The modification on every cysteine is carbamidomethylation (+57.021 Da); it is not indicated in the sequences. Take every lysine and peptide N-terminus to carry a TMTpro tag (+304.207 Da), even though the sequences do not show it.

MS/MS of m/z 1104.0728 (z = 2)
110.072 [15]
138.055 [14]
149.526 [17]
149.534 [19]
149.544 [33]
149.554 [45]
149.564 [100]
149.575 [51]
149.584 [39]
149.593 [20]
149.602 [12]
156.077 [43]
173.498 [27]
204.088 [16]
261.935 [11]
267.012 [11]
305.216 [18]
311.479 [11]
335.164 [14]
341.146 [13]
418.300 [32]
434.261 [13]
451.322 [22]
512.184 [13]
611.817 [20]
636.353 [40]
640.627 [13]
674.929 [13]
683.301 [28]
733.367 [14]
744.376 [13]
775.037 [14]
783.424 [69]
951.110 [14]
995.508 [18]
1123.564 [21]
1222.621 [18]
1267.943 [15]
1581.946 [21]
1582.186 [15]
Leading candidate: ETTFPDQVQDLVFNLH
P(correct): 85%
Next best: something unlisted (15%)
Formula: C94[13C]7H152N22[15N]2O31
Theoretical neutral mass: 2206.1231 Da
Precursor mass error: +3.6 ppm
Share of listed intensity explained: 31%
Backbone bonds with an ion: 7 of 15
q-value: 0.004
From protein: Dedicator of cytokinesis protein 7 (Dock7, Q8R1A4)
Position in protein: 1625-1640
Taxon: Mus musculus
Peptide ends: one end was not made by the enzyme
Fragment ions: 110.07: imm(H), 156.08: y1, 305.22: tag ion, 341.15: internal-PDQ, 434.26: b1, 636.35: b3, 683.30: internal-PDQVQD, 783.42: b4, 995.51: b6, 1123.56: b7, 1222.62: b8

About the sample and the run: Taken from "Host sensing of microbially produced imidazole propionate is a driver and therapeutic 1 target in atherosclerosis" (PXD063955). This sample is of Mus musculus origin. Digest: trypsin. Instrument = Orbitrap Fusion; fragmentation = HCD.